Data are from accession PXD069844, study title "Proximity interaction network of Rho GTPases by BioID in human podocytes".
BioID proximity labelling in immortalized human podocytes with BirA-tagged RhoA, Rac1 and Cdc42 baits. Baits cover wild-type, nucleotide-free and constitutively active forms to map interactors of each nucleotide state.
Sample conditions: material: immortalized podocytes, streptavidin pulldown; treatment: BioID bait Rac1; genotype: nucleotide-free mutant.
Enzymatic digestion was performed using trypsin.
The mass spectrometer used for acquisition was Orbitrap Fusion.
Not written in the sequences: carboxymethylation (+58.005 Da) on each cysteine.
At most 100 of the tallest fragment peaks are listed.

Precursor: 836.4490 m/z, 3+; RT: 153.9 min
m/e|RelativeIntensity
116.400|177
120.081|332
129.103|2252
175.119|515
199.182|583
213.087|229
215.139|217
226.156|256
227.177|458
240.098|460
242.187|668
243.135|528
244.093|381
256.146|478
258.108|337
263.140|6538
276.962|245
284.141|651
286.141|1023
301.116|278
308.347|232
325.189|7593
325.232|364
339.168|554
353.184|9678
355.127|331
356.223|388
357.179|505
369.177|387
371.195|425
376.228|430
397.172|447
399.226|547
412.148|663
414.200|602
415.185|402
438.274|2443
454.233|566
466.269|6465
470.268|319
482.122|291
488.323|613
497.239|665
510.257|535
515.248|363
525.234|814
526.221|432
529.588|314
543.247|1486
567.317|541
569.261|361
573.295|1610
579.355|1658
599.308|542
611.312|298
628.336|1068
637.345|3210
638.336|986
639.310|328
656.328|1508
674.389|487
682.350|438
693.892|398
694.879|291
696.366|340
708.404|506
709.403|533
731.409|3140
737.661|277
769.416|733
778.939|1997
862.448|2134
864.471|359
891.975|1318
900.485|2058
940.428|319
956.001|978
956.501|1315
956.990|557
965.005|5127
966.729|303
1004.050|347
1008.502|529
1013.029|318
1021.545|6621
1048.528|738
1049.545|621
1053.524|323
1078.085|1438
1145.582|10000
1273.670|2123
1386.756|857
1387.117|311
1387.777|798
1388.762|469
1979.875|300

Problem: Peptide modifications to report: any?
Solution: Yes, namely cyclisation to pyroglutamate on the N-terminus.

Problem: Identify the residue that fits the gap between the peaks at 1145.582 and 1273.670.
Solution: Observed 128.088, residue mass 128.095, matched to lysine (K).

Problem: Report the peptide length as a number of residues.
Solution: Residue count: 23.

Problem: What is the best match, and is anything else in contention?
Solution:
- (pyro)-QGALLLEQDGIIKPWMGGEISLR: secure, 99%

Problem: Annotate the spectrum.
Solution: 175.119 -> y1 | 488.323 -> y4 | 674.389 -> y6 | 731.409 -> y7 | 862.448 -> y8 | 1048.528 -> y9 | 1145.582 -> y10 | 573.295 -> y10^2+ | 1273.670 -> y11 | 637.345 -> y11^2+ | 1386.756 -> y12 | 693.892 -> y12^2+ | 778.939 -> y14^2+ | 900.485 -> y16^2+ | 965.005 -> y17^2+ | 1021.545 -> y18^2+ | 1078.085 -> y19^2+ | 240.098 -> b3 | 353.184 -> b4 | 466.269 -> b5 | 579.355 -> b6 | 708.404 -> b7 | 1008.502 -> b10 | 628.336 -> y11-18^2+ | 891.975 -> y16-17^2+ | 956.001 -> y17-18^2+ | 956.501 -> y17-17^2+ | 1013.029 -> y18-17^2+ | 325.189 -> a4 | 438.274 -> a5 | 199.182 -> internal-LL-28 | 215.139 -> internal-LE-28 | 226.156 -> internal-KP | 227.177 -> internal-LL | 242.187 -> internal-IK | 243.135 -> internal-LE | 244.093 -> internal-QD | 256.146 -> internal-PW-28 | 258.108 -> internal-EQ | 284.141 -> internal-PW | 286.141 -> internal-DGI | 301.116 -> internal-QDG | 356.223 -> internal-LLE | 357.179 -> internal-GGEI | 371.195 -> internal-LEQ | 399.226 -> internal-DGII | 414.200 -> internal-QDGI | 415.185 -> internal-PWM

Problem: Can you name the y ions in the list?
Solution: y1, y4, y6, y7, y8, y9, y10, y11, y12, y14, y16, y17, y18 and y19.

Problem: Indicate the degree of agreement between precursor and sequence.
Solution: The error is -0.1 ppm relative to the theoretical m/z of 836.4491.